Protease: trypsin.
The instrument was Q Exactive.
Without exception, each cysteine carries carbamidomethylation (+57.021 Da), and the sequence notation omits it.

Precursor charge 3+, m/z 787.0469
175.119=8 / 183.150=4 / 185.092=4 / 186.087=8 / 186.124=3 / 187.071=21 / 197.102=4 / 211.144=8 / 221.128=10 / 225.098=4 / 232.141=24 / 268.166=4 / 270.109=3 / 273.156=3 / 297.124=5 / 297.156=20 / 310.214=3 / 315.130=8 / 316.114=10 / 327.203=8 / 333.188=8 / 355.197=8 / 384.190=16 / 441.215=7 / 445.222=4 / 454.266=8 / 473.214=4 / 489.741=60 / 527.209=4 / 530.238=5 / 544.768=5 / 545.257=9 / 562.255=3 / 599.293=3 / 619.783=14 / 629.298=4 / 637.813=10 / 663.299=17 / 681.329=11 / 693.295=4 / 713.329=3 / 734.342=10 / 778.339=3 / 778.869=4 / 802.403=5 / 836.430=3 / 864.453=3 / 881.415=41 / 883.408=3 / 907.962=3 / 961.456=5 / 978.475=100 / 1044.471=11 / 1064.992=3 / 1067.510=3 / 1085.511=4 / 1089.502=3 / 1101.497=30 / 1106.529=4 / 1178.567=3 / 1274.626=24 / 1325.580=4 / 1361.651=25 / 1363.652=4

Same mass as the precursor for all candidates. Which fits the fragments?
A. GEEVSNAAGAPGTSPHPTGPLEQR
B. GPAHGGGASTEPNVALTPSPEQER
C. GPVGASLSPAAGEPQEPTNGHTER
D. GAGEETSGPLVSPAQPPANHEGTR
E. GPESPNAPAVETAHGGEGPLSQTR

The answer is D. How many b and y ions does each candidate match? 5 for A, 2 for B, 3 for C, 18 for D and 2 for E.

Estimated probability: 0.99
Peak labels:
175.119 → y1
183.150 → internal-PL-28
185.092 → internal-SP
186.087 → b3
187.071 → internal-GE
211.144 → internal-PL
268.166 → internal-GPL
297.124 → b4-18
297.156 → internal-PAQ
310.214 → internal-PLV
315.130 → b4
316.114 → internal-GEE
333.188 → y3
355.197 → internal-SGPL
384.190 → internal-SPAQ
441.215 → y8^2+
489.741 → y9^2+
527.209 → b6-18
544.768 → y10-18^2+
545.257 → y10-17^2+
599.293 → y5
629.298 → y12-17^2+
637.813 → y12^2+
681.329 → y13^2+
713.329 → y6
864.453 → y17^2+
881.415 → y8
907.962 → y18^2+
961.456 → y9-17
978.475 → y9
1067.510 → b12-18
1085.511 → b12
1089.502 → y10-17
1106.529 → y10
1274.626 → y12
1361.651 → y13
1363.652 → b15-18